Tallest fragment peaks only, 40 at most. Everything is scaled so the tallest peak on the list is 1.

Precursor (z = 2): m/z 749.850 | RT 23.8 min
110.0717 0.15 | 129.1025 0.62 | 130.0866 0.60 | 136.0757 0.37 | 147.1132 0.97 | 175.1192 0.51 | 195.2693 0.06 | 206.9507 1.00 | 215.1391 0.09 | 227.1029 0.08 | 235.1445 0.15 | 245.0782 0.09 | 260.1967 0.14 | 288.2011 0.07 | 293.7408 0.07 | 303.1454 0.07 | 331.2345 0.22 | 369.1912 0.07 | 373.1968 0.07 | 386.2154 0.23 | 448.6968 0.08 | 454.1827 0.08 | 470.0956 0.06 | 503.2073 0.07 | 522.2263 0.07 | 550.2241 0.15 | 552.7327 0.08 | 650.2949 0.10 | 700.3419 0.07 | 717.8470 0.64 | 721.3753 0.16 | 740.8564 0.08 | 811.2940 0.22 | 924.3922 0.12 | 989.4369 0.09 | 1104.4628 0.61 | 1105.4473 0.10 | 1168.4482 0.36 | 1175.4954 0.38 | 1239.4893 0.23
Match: YRDDM[Oxidation]NLEDAIK, 99%
Explained intensity: 63%; Backbone bonds with an ion: 6 of 11; Observed mass: 1497.685 Da; Order not shown by the fragments: Y1-D4, M5-N6, E8-D9
Ion assignments:
m/z 129.1025: y1-H2O+
m/z 130.0866: y1-NH3+
m/z 136.0757: Y immonium
m/z 147.1132: y1+
m/z 260.1967: y2+
m/z 303.1454: b2-NH3+
m/z 331.2345: y3+
m/z 454.1827: b7-NH3++
m/z 522.2263: a4+
m/z 550.2241: b4+
m/z 717.8470: precursor-CH4SO++
m/z 811.2940: b6+
m/z 924.3922: b7+
m/z 989.4369: b8-CH4SO+
m/z 1104.4628: b9-CH4SO+
m/z 1168.4482: b9+
m/z 1175.4954: b10-CH4SO+
m/z 1239.4893: b10+

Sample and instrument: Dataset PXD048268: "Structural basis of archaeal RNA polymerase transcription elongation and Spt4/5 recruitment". The origin of the sample is Pyrococcus furiosus. Experimental condition: material: His-tag affinity eluate from cell lysate; genotype: His-tagged rpoD (RNA polymerase subunit D); treatment: pulldown bait: His-tagged RNA polymerase; time: 12 hours growth; medium: half-strength SME with yeast extract, peptone, pyruvate; setting: 95 °C, anaerobic. Proteins were proteolysed with trypsin. The instrument used was Q Exactive HF.